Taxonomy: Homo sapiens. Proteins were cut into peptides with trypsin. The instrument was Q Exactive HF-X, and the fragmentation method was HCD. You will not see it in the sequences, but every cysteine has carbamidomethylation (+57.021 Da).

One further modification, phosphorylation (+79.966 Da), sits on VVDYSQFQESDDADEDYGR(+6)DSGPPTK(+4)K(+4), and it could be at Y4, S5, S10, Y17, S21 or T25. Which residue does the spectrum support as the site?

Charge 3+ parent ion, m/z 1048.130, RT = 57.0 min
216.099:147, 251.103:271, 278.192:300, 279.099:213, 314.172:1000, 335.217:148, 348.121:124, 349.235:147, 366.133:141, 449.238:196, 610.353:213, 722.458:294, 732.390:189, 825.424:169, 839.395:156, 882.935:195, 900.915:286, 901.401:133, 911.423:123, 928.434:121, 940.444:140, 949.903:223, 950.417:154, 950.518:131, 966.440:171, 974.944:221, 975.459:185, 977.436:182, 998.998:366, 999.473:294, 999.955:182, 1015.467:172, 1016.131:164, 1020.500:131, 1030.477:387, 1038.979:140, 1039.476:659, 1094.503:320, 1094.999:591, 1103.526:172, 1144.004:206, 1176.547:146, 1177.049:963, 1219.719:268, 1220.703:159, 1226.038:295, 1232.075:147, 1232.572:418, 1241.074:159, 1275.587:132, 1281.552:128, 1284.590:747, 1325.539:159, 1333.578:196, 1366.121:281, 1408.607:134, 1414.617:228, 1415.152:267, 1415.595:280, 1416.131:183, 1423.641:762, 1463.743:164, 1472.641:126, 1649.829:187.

Judged by b7 at 839.395 and y21 2+ at 1226.038, the fit is to S10 and not to S5. What is seen for b7 at 839.395, y21 2+ at 1226.038 and y23 2+ at 1333.578 fits S10 and does not fit Y4. It is S10, and not Y17, that fits y11 2+ at 610.353, y16 2+ at 882.935 and y11 at 1219.719. So it is S10: VVDYSQFQES(ph)DDADEDYGR(+6)DSGPPTK(+4)K(+4).

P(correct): 99%
Identified fragments: 216.099 (SQ internal), 251.103 (YS internal), 279.099 (DY internal), 314.172 (b3), 348.121 (DYS-H2O internal), 366.133 (DYS internal), 610.353 (y11 2+), 722.458 (y7), 732.390 (y13 2+), 825.424 (y15 2+), 839.395 (b7), 882.935 (y16 2+), 940.444 (y17 2+), 950.417 (b8-NH3), 974.944 (y18-H3PO4 2+), 1015.467 (parent-H3PO4 3+), 1039.476 (y19-H3PO4 2+), 1103.526 (y20-H3PO4 2+), 1144.004 (y20-NH3 2+), 1177.049 (y21-H3PO4 2+), 1219.719 (y11), 1226.038 (y21 2+), 1241.074 (y22-H3PO4 2+), 1281.552 (y22-NH3 2+), 1284.590 (y23-H3PO4 2+), 1333.578 (y23 2+), 1366.121 (y24-H3PO4 2+), 1423.641 (y25-H3PO4 2+), 1463.743 (y13), 1472.641 (y25 2+), 1649.829 (y15)